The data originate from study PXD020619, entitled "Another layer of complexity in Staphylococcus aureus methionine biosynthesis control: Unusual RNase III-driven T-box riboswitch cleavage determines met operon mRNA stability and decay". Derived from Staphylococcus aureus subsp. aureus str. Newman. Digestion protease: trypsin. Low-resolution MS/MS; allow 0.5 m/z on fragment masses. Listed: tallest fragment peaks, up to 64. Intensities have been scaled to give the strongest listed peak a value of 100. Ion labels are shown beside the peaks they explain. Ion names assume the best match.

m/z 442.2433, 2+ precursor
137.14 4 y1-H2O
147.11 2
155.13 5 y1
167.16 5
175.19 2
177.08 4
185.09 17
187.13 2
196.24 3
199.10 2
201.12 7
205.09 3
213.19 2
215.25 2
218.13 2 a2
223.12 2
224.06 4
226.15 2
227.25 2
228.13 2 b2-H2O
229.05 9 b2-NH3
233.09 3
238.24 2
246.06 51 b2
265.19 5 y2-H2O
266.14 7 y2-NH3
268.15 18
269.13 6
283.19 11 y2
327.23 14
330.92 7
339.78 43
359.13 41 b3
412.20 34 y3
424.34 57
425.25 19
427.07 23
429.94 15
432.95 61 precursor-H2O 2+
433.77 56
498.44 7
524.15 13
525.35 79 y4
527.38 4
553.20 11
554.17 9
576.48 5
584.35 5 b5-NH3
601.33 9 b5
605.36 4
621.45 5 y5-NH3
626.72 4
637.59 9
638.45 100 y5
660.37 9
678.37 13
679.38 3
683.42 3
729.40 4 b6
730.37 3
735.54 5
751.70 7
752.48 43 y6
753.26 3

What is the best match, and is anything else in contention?
MNIIEQK[+8.0142]
Conf.: 99%
Could also be: none

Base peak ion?
m/z 638.45 represents y5, namely the last 5 residues (IIEQK), charge 1+.

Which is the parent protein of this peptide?
Aldehyde dehydrogenase (NWMN_1858, A0A0H3KDU5), residues 1 to 7.